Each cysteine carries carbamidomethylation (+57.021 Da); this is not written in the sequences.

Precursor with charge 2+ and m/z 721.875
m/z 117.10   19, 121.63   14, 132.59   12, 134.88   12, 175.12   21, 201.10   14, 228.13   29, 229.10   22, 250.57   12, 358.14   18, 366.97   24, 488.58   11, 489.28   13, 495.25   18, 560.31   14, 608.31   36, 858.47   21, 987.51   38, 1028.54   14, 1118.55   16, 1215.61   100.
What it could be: {"VQPMEANIASVQR": "99%"}
Modifications: none
Chemical formula: C60H103N19O20S
Bonds covered: 7 of 12
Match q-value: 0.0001
From protein: Thiamine-binding protein domain-containing protein (ASPBRDRAFT_37067, A0A1L9V1Q7)
Protein positions: 96-108
Neutral mass: 1441.735 Da
Marked peaks: 1215.61 = y11, 987.51 = y9, 608.31 = y11++, 228.13 = b2, 229.10 = PM internal, 858.47 = y8, 175.12 = y1, 358.14 = PME internal, 1118.55 = y10, 560.31 = y5, 201.10 = PM-CO internal, 489.28 = y4

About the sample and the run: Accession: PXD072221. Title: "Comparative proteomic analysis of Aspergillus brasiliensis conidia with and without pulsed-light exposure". The biological material was derived from Aspergillus brasiliensis CBS 101740. Sample details: strain: CBS 101740; material: conidia; treatment: pulsed light; dose: 1.24 J/cm2. Digestion of the proteins employed trypsin. Acquired on Q Exactive HF.